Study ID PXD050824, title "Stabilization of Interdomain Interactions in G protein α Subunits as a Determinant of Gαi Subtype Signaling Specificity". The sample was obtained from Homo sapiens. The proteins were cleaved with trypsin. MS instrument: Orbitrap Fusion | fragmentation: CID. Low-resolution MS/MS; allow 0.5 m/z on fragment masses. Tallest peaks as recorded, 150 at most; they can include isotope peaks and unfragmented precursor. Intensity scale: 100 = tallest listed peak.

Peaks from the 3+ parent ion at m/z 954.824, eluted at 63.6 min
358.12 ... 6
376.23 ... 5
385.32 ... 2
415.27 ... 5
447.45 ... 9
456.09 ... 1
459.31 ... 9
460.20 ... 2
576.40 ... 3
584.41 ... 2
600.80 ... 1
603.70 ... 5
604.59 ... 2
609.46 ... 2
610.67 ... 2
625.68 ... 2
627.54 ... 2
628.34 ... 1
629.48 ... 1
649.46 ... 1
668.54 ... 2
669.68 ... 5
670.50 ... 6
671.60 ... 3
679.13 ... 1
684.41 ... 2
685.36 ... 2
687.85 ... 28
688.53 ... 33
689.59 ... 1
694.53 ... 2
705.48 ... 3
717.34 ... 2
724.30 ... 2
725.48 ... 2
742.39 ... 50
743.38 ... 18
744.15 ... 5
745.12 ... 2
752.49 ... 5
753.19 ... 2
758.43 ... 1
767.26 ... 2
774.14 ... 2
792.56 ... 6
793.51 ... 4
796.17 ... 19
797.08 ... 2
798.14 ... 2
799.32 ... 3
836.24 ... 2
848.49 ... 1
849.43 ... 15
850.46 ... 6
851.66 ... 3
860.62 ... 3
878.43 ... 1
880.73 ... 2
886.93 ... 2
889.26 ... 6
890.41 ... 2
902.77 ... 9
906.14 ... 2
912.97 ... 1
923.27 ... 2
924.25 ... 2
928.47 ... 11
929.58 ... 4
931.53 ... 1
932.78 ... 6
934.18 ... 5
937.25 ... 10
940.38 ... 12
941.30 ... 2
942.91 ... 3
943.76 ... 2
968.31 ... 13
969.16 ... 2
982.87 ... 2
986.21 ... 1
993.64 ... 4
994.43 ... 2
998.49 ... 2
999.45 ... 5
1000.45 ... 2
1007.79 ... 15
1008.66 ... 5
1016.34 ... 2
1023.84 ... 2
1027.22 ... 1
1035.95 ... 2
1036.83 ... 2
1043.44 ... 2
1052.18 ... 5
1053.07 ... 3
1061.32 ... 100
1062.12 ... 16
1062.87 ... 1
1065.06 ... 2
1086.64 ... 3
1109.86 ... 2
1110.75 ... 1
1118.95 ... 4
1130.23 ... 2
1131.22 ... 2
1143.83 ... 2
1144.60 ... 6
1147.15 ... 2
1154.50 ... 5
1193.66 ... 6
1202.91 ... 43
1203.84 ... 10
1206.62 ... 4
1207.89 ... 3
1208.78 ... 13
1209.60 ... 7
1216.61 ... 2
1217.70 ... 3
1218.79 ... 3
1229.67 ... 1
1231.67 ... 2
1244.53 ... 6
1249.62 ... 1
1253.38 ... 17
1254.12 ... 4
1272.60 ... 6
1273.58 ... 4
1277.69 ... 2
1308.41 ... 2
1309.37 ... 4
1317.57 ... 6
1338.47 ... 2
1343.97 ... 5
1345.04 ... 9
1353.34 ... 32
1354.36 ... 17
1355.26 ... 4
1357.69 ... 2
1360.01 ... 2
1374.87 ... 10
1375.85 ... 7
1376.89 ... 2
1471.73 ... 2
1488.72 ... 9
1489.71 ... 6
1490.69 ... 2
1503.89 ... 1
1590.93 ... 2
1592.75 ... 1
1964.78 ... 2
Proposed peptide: (+229.16)-QTPADGEASGESEPAK(+229.16)GSEEAK(+229.16) (high)
Modifications: a TMT 6/10/11-plex tag on the N-terminus, a TMT 6/10/11-plex tag on K16 and a TMT 6/10/11-plex tag on K22; Molecular formula: C111[13C]12H199N28[15N]3O46; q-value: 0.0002; Taxon: Homo sapiens; Order taken from the database: P3-D5, G6-E7, P14-K16
Ion assignments: 376.23 y1; 447.45 y2; 459.31 b2; 460.20 b2 isotope; 576.40 y3; 609.46 b4-H2O; 687.85 y9++; 705.48 y4; 742.39 b5; 743.38 b5 isotope; 752.49 y10++; 792.56 y5; 796.17 y11++; 849.43 y6; 850.46 y6 isotope; 860.62 y12++; 928.47 b7; 929.58 b7 isotope; 968.31 y15++; 999.45 b8; 1000.45 b8 isotope; 1007.79 b16++; 1035.95 b17++; 1061.32 y17++; 1086.64 b9; 1202.91 y20++; 1208.78 b20++; 1253.38 y21++; 1272.60 b11; 1273.58 b11 isotope; 1374.87 y9; 1375.85 y9 isotope; 1488.72 b13; 1489.71 b13 isotope; 1590.93 y11